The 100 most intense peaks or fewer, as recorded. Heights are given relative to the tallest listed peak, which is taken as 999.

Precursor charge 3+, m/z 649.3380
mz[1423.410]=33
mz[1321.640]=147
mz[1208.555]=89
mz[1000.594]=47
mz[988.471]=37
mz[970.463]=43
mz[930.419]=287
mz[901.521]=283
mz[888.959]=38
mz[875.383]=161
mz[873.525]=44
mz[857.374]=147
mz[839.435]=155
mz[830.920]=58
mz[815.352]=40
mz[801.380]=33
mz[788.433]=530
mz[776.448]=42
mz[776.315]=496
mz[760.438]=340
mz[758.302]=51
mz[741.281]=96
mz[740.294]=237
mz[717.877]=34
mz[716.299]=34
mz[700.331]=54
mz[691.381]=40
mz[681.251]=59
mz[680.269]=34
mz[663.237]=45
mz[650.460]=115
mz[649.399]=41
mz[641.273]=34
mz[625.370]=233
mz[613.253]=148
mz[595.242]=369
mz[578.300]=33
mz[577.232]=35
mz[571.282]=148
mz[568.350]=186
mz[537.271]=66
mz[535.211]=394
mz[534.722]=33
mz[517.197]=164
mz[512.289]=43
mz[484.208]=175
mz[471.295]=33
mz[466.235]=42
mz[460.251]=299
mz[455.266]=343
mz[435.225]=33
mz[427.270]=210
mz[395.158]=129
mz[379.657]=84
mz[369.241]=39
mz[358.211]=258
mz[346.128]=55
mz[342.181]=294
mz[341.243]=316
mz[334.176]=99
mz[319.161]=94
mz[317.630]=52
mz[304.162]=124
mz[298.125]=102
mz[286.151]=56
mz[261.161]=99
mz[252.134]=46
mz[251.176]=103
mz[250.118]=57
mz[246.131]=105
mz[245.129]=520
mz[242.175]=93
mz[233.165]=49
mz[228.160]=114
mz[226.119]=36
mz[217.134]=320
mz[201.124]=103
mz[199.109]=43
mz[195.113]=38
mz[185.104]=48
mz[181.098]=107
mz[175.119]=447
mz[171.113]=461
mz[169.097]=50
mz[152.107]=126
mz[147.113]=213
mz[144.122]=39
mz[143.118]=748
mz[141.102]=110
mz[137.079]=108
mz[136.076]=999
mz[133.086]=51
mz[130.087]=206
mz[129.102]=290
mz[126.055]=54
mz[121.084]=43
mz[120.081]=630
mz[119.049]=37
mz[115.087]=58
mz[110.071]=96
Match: VAPPFILGYLVYEGVER with an aluminium ion in place of three protons (+23.958 Da) (unlocalised)
Estimated confidence: highly likely
From protein: Cytochrome b-c1 complex subunit 8 (LOC118263315, A0A2H1VN79); Position in protein: 49-65; Protein's organism: Spodoptera frugiperda; Observed mass: 1944.992 Da
Peak identities:
  120.081 imm F
  121.084 imm F isotope
  136.076 imm Y
  137.079 imm Y isotope
  141.102 int. AP-CO
  143.118 a2
  144.122 a2 isotope
  169.097 int. AP
  171.113 b2
  175.119 y1
  195.113 int. PP
  217.134 int. PF-CO
  233.165 int. FI-CO
  245.129 int. PF
  246.131 int. PF isotope
  261.161 int. FI
  286.151 y2-H2O
  298.125 y5-H2O++
  304.162 y2
  334.176 int. LGY
  342.181 int. PPF
  358.211 int. PFI
  379.657 y6-H2O++
  455.266 int. PPFI
  460.251 y4
  471.295 int. PFIL
  512.289 b5
  568.350 int. PPFIL
  595.242 y5-H2O
  613.253 y5
  625.370 b6
  691.381 int. PFILGY
  758.302 y6-H2O
  776.315 y6
  830.920 y14-H2O++
  857.374 y7-H2O
  875.383 y7
  970.463 y8-H2O
  988.471 y8
  1208.555 y10
  1321.640 y11

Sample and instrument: The study covers Spodoptera frugiperda and Trichoplusia ni. Conditions of this sample: strain: Sf21; material: cells; extract: tryptic peptides, high pH reversed-phase prefractionated; method: MaxQuant Andromeda peak list, HCD FTMS. Proteolysis was carried out with trypsin. Fragment m/z values are singly charged equivalents where a charge could be assigned, and as recorded otherwise.